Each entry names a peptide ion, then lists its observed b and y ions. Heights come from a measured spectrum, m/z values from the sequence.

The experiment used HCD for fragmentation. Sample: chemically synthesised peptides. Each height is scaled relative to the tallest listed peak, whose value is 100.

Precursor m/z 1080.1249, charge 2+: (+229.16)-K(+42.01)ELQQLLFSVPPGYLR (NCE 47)
175.119 <50> <y1>; 288.203 <8> <y2>; 400.276 <95> <b1>
451.266 <3> <y3>; 508.288 <4> <y4>; 529.318 <100> <b2>
605.341 <11> <y5>; 642.402 <41> <b3>; 702.393 <35> <y6>
770.461 <36> <b4>; 801.462 <4> <y7>; 888.494 <4> <y8>
898.520 <32> <b5>; 1011.604 <11> <b6>; 1035.562 <4> <y9>
1124.688 <3> <b7>; 1148.646 <3> <y10>; 1261.730 <2> <y11>

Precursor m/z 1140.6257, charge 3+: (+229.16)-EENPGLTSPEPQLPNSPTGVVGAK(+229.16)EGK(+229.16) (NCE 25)
359.213 <4> <b1>; 376.276 <2> <y1>; 433.297 <8> <y2>
460.302 <2> <y4 2+>; 488.255 <8> <b2>; 495.821 <2> <y5 2+>
524.332 <9> <y6 2+>; 562.340 <4> <y3>; 573.866 <6> <y7 2+>
602.298 <21> <b3>; 651.911 <4> <y9 2+>; 699.351 <3> <b4>
750.961 <19> <y11 2+>; 756.373 <3> <b5>; 794.477 <10> <y12 2+>
869.457 <18> <b6>; 900.025 <100> <y14 2+>; 919.598 <5> <y4>
956.567 <18> <y15 2+>; 970.504 <23> <b7>; 990.635 <2> <y5>
1047.656 <15> <y6>; 1057.536 <36> <b8>; 1069.123 <77> <y17 2+>
1146.725 <11> <y7>; 1182.170 <37> <y19 2+>; 1225.686 <24> <y20 2+>
1245.793 <1> <y8>; 1276.210 <13> <y21 2+>; 1283.632 <53> <b10>
1302.815 <3> <y9>; 1361.263 <2> <y23 2+>; 1409.789 <21> <y24 2+>
1429.769 <3> <b24 2+>; 1466.811 <6> <y25 2+>; 1494.290 <8> <b25 2+>
1500.915 <12> <y11>; 1508.743 <8> <b12>; 1531.332 <2> <y26 2+>
1587.947 <2> <y12>; 1621.827 <26> <b13>; 1701.990 <2> <y13>
1799.043 <16> <y14>

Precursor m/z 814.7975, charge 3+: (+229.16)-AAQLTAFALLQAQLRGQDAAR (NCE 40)
175.119 <84> <y1>; 246.156 <7> <y2>; 301.207 <42> <b1>
317.193 <100> <y3>; 372.244 <32> <b2>; 387.204 <3> <y7 2+>
432.220 <5> <y4>; 500.303 <54> <b3>; 543.294 <4> <y10 2+>
560.279 <3> <y5>; 607.323 <3> <y11 2+>; 613.387 <31> <b4>
617.300 <24> <y6>; 663.865 <3> <y12 2+>; 714.435 <31> <b5>
720.408 <5> <y13 2+>; 755.926 <4> <y14 2+>; 785.472 <62> <b6>
829.460 <7> <y15 2+>; 864.979 <7> <y16 2+>; 915.503 <12> <y17 2+>
932.540 <30> <b7>; 972.045 <10> <y18 2+>; 1003.577 <41> <b8>
1006.086 <3> <b17 2+>; 1036.074 <8> <y19 2+>; 1063.600 <20> <b18 2+>
1071.593 <16> <y20 2+>; 1085.581 <4> <y10>; 1099.118 <6> <b19 2+>
1116.661 <17> <b9>; 1134.637 <11> <b20 2+>; 1213.640 <5> <y11>
1229.745 <5> <b10>; 1326.724 <3> <y12>

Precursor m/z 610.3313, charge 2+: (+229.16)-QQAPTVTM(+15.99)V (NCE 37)
118.086 <2> <y1>; 265.122 <28> <y2>; 358.229 <18> <b1>
366.169 <15> <y3>; 486.287 <35> <b2>; 557.324 <100> <b3>
654.377 <5> <b4>; 755.425 <51> <b5>; 854.493 <27> <b6>
955.541 <10> <b7>